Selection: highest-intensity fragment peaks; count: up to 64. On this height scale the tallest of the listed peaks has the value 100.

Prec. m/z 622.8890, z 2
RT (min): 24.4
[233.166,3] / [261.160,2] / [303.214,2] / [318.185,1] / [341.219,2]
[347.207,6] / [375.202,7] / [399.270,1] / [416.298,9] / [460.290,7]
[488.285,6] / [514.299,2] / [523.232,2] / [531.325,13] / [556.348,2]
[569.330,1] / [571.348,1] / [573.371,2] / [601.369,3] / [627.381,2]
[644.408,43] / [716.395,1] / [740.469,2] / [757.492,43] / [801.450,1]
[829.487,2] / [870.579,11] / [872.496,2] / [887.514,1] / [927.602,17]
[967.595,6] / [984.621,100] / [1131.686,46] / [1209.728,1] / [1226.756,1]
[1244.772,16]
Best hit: IFGGLILDIKR (confidence 0.70); else LFGGLILDIKR (confidence 0.30)
Precursor neutral mass: 1243.763 Da
Fragment ions for the first candidate:
984.62	y9+
1131.69	y10+
644.41	y5+
757.49	y6+
927.60	y8+
1244.77	prec+
531.33	y4+
870.58	y7+
416.30	y3+
375.20	b4+
460.29	a5+
967.60	y9-NH3+
488.29	b5+
347.21	a4+
601.37	b6+
233.17	a2+
341.22	internal GGLI
514.30	y4-NH3+
829.49	b8+
261.16	b2+
303.21	y2+
740.47	y6-NH3+
627.38	y5-NH3+
399.27	y3-NH3+
318.19	b3+

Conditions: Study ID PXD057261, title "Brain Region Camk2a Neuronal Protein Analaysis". Species: Mus musculus. Camk2a+ excitatory neurons in mice were labelled in vivo with a cell-type-specific BONCAT tool (mutant PheRS expressed under Camk2a-Cre), brain regions were dissected, and labelled nascent proteins were enriched and analysed by LC-MS. These runs compare cortex from a BONCAT transgenic mouse with a wild-type background control to identify labelled neuronal proteins. Conditions of this sample: extract: BONCAT-labelled protein enrichment (DBCO beads). Peptides were produced with trypsin as the protease. The peptides were measured on timsTOF Pro.